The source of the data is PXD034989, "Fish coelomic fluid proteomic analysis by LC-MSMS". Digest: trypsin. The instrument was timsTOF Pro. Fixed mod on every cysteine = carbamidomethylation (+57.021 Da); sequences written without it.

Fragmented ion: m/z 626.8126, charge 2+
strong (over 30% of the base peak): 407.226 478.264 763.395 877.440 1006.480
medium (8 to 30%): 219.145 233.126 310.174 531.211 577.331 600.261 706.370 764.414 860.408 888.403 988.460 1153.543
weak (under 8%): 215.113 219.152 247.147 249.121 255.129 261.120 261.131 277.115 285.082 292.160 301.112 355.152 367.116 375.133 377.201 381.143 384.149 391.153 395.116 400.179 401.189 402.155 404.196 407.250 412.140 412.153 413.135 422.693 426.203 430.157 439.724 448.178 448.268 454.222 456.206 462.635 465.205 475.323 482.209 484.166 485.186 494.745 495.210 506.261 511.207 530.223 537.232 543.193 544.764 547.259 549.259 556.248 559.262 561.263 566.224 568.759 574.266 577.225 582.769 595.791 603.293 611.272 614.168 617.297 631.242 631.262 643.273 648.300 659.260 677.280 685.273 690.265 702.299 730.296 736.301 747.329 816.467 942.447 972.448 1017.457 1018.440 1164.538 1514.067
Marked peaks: 310.174 -> y2; 407.226 -> y3; 478.264 -> y4; 577.331 -> y5; 706.370 -> y6; 763.395 -> y7; 877.440 -> y8; 1006.480 -> y9; 1153.543 -> y10; 860.408 -> y8-NH3; 988.460 -> y9-H2O; 568.759 -> y10-NH3 2+; 530.223 -> b5-NH3; 659.260 -> b6-NH3; 233.126 -> internal-PY-CO; 249.121 -> internal-FE-CO; 261.120 -> internal-PY; 277.115 -> internal-FE; 301.112 -> internal-ENG; 400.179 -> internal-NGEV; 430.157 -> internal-ENGE; 448.178 -> internal-FENG
Candidates: {"VFENGEVAPYK": "99%"}
Mods: none
Elemental formula: C58H85N13O18
Monoisotopic mass: 1251.6136 Da
Share of listed intensity explained: 62%
Bonds covered: 9 of 10
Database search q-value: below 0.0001
Precursor neutral mass: 1251.611 Da
Order not fixed by the main ion series: Y10-K11